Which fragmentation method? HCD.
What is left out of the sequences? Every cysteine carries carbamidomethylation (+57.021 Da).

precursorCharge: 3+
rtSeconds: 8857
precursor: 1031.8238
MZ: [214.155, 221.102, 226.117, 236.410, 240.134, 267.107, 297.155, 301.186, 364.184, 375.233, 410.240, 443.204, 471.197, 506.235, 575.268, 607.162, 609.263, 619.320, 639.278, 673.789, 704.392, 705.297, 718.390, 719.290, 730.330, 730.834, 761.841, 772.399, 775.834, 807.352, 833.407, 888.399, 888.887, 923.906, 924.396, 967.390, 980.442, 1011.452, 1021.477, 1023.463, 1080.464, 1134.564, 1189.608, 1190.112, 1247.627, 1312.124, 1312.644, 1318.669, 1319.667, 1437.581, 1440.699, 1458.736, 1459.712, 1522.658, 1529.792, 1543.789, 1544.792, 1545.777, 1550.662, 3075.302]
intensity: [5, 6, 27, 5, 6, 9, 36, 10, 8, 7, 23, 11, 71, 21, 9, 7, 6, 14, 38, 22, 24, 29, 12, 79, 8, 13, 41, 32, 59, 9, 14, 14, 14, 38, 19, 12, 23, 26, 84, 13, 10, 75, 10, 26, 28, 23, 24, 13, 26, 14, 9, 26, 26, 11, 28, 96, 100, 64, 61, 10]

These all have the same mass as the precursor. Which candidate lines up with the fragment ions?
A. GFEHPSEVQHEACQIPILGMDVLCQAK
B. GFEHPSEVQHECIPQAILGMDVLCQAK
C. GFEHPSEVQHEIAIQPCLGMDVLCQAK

The peptide is GFEHPSEVQHECIPQAILGMDVLCQAK (B).

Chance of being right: 99%
Ions assigned:
  506.235 y4
  619.320 y5
  718.390 y6
  833.407 y7
  1021.477 y9
  1134.564 y10
  1247.627 y11
  1318.669 y12
  1543.789 y14
  772.399 y14(2+)
  1312.124 y23(2+)
  471.197 b4
  1011.452 b9
  639.278 b11(2+)
  1437.581 b12
  719.290 b12(2+)
  1550.662 b13
  775.834 b13(2+)
  888.399 b15(2+)
  923.906 b16(2+)
  980.442 b17(2+)
  443.204 a4
  1522.658 a13
  226.117 internal PQ
  267.107 internal EH
  297.155 internal PQA
  410.240 internal IPQA
  1544.792 y14 isotope